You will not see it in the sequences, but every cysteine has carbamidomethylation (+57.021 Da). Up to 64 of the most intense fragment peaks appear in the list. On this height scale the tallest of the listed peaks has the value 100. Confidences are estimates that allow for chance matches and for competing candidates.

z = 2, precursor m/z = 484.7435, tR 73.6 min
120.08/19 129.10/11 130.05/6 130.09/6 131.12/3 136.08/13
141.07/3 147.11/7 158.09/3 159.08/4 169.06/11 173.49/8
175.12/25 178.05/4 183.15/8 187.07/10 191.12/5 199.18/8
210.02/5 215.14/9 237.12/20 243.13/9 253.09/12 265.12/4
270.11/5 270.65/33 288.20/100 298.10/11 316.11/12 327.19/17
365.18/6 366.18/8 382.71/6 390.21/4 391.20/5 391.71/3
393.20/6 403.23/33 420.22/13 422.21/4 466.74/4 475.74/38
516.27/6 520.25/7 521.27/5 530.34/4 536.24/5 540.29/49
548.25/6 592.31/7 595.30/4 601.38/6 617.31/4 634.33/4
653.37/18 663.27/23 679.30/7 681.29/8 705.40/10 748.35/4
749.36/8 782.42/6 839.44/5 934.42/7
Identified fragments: y1 +R (175.12) | y2 +L (288.20) | y4 +LE (530.34) | y7 +DGH (839.44) | y7++ (420.22) | b6 (681.29) | y1-NH3 (158.09) | b6-H2O (663.27) | precursor-H2O++ (475.74)
ID: EDGHLELR 70%; else EGDHLELR 20%
Two adjacent residues could be the other way round.
Measured neutral mass: 967.472 Da

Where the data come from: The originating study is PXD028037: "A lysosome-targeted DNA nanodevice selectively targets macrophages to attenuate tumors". Organism of origin: Mus musculus. Enzyme: trypsin. These are HCD spectra acquired on Orbitrap Fusion Lumos.